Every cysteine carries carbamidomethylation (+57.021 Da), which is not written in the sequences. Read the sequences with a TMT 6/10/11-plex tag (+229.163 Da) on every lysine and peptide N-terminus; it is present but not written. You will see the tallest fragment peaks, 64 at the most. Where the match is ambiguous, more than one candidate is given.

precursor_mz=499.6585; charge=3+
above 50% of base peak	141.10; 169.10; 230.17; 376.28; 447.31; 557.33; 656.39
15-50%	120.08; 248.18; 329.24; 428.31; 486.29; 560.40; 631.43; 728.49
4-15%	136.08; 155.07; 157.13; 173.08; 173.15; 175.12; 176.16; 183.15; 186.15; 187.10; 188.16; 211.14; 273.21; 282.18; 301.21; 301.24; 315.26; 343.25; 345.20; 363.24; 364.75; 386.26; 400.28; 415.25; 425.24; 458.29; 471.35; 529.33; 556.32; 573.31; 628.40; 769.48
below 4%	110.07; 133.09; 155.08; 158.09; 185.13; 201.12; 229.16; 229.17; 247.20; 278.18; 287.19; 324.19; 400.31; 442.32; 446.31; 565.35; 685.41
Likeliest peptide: ANAAVIPALAK
Estimated confidence: 0.99
Modifications: only the fixed ones; Monoisotopic mass: 1495.9492 Da; Explained intensity: 70%; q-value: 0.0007; Order taken from the database: none
What each peak is:
m/z 376.28: y1
m/z 447.31: y2
m/z 560.40: y3
m/z 631.43: y4
m/z 728.49: y5
m/z 364.75: y5^2+
m/z 301.21: b1
m/z 415.25: b2
m/z 486.29: b3
m/z 557.33: b4
m/z 656.39: b5
m/z 769.48: b6
m/z 273.21: a1
m/z 458.29: a3
m/z 529.33: a4
m/z 628.40: a5
m/z 141.10: PA-28 internal
m/z 157.13: AL-28 internal
m/z 169.10: PA internal
m/z 183.15: IP-28 internal
m/z 185.13: AL internal
m/z 211.14: IP internal
m/z 282.18: IPA internal
m/z 230.17: intact tag

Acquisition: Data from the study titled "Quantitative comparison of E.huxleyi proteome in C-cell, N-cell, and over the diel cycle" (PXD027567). The sample is from Emiliania huxleyi. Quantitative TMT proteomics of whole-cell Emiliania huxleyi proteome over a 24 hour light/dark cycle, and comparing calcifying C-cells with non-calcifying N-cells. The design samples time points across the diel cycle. Digestion: trypsin. Which instrument and fragmentation? Q Exactive HF and HCD.